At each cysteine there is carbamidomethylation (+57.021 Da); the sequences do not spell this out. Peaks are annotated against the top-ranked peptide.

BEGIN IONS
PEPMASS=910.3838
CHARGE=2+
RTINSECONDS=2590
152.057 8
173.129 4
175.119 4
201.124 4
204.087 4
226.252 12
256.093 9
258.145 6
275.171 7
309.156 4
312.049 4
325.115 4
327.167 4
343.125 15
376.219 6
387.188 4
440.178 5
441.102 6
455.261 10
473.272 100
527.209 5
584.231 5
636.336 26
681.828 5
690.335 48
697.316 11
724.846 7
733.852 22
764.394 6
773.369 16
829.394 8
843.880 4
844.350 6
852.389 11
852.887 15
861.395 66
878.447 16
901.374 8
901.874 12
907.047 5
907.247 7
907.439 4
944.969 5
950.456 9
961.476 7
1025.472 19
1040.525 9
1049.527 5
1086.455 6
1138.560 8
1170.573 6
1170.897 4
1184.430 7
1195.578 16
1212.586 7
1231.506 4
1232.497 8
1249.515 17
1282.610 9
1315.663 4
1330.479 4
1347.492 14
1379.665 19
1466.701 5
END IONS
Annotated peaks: y2 +QK at 275.171, y3 +T at 376.219, y4 +P at 473.272, y5 +Y at 636.336, y6 +Q at 764.394, y8 +M(ox)N at 1025.472, y9 +L at 1138.560, y10 +G at 1195.578, y11 +S at 1282.610, y12 +P at 1379.665, y12++ at 690.335, y13 +S at 1466.701, y13++ at 733.852, b4 at 441.102, b11 at 1184.430, b12 +Y at 1347.492, y2-NH3 at 258.145, y4-H2O at 455.261, y8-CH4SO at 961.476, y12-CH4SO at 1315.663, y12-NH3++ at 681.828, y13-H2O++ at 724.846, b3-H3PO4 at 256.093, b4-H3PO4 at 343.125, b5-H3PO4 at 440.178, b6-H3PO4 at 527.209, b7-H3PO4 at 584.231, b8-H3PO4 at 697.316, b9-H3PO4 at 844.350, b11-H3PO4 at 1086.455, b12-H3PO4 at 1249.515, parent-H3PO4++ at 861.395, parent-H2O++ at 901.374, parent-NH3++ at 901.874, int(PTQ-H2O) at 309.156, int(PTQ) at 327.167
Rank 1: S(ph)GESPSGLM(ox)NQYPTQK 0.70; else SGES(ph)PSGLM(ox)NQYPTQK 0.30
Precursor neutral mass: 1818.753 Da

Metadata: Taxon: Arabidopsis thaliana. The sample: strain: Col-0; genotype: wild type; material: shoot; treatment: abscisic acid (ABA); dose: 50 µM; time: 90 min; extract: phosphopeptide enrichment (HAMMOC). Digestion was done with trypsin. Instrument used: Q Exactive. Fragmentation used: HCD.